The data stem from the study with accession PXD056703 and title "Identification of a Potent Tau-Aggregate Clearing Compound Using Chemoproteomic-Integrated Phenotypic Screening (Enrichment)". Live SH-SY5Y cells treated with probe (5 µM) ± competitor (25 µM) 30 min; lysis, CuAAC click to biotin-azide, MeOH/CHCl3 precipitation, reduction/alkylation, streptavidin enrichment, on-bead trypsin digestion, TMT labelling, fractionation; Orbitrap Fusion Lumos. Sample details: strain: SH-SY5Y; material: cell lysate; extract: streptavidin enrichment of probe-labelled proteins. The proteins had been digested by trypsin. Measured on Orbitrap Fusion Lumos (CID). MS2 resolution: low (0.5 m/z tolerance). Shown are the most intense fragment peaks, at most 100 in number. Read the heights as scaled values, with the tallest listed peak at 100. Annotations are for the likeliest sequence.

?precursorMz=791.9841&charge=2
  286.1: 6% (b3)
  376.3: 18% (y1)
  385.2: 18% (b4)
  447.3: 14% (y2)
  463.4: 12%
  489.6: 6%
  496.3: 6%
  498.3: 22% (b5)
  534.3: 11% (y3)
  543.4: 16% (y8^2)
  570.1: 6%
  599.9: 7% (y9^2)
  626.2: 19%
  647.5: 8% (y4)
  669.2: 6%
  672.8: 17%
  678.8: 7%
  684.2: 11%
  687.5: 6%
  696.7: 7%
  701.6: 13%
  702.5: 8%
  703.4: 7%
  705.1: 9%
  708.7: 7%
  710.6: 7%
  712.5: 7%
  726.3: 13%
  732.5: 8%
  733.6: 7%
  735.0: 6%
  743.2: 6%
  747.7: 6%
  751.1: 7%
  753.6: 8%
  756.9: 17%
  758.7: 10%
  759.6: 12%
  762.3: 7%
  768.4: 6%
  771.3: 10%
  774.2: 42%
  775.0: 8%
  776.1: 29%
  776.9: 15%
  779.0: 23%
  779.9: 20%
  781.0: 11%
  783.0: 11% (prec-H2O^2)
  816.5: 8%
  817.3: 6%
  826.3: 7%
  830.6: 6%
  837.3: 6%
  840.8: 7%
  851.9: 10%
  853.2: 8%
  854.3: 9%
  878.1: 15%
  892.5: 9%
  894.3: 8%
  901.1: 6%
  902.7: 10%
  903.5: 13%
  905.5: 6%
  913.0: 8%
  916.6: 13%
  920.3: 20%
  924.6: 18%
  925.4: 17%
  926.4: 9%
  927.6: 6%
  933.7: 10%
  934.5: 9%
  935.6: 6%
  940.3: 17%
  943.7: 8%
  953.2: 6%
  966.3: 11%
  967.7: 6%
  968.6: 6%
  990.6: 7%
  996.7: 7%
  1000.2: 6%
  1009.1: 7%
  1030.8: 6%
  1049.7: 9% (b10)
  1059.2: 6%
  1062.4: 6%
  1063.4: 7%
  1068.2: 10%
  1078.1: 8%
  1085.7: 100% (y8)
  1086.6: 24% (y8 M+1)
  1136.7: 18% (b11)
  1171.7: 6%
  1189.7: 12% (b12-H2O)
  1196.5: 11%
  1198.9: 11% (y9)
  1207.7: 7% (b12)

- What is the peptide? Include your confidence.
  DGLVIPLVELSAK(+229.16)
P(correct): 99%